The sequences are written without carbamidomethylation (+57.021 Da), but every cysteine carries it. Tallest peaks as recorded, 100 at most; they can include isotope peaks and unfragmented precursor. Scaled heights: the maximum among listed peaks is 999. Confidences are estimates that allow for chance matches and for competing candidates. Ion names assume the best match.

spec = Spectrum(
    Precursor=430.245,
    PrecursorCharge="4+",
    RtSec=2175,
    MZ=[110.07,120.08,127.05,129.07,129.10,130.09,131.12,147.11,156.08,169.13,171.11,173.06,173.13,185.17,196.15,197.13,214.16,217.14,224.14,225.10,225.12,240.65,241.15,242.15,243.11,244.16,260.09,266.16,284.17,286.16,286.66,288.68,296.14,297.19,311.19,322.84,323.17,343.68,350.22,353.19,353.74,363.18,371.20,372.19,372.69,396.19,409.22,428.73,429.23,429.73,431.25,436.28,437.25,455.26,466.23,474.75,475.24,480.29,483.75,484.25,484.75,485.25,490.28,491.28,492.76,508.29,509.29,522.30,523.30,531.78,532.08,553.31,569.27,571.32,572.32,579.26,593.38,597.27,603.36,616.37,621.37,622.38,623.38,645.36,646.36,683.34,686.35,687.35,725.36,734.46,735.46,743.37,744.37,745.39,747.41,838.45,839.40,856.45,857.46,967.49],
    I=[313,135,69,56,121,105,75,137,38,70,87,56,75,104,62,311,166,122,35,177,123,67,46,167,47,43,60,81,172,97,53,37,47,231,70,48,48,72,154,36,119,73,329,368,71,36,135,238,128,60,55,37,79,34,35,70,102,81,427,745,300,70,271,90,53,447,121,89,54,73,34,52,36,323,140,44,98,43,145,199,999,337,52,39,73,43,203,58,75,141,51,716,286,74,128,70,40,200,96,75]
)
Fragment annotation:
y1 +K	147.11
y2 +H	284.17
y3 +S	371.20
y5 +SL	571.32
y5++	286.16
y6 +D	686.35
y6++	343.68
y7 +G	743.37
y7++	372.19
y8 +L	856.45
y9++ +Q	492.76
b3 +LVH	350.22
b4 +S	437.25
b5 +A	508.29
b6 +L	621.37
b6++	311.19
b7 +I	734.46
y1-H2O	129.10
y1-NH3	130.09
y2-H2O	266.16
y3-H2O	353.19
y5-H2O	553.31
y7-H2O	725.36
y7-H2O++	363.18
y8-H2O	838.45
y9-NH3	967.49
y9-H2O++	483.75
y9-NH3++	484.25
b5-H2O	490.28
b6-H2O	603.36
a2	185.17
a5	480.29
a6	593.38
internal-LG	171.11
internal-GD	173.06
internal-IQ-CO	214.16
internal-HS	225.10
internal-IQ	242.15
internal-GDS	260.09
internal-HSA	296.14
internal-HSAL	409.22
imm. H	110.07
y5++ isotope	286.66
y7++ isotope	372.69
y9-NH3++ isotope	484.75
y9-NH3++ 2nd isotope	485.25
b5-H2O isotope	491.28
b5 isotope	509.29
y5 isotope	572.32
b6 isotope	622.38
b6 2nd isotope	623.38
y6 isotope	687.35
b7 isotope	735.46
y7 isotope	744.37
y8 isotope	857.46
Hits:
  LVHSALIQLGDSLSHK (confident, 99%)
Modified residues: none; Molecular formula: C76H128N22O23; Calculated monoisotopic mass: 1716.9523 Da; Share of listed intensity explained: 74%; Backbone bonds with an ion: 12 of 15; Protein match: Cytoplasmic dynein 2 intermediate chain 1 (DYNC2I1, Q8WVS4); Residues: 838-853; Taxon: Homo sapiens; Measured neutral mass: 1716.951 Da

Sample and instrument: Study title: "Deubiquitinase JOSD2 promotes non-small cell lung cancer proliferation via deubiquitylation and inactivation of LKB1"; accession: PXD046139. The sample analysed here came from Homo sapiens. Experimental condition: material: cell lysate affinity pull-down. Cleaved with trypsin. The instrument in this experiment was Q Exactive Plus; ions were fragmented by HCD.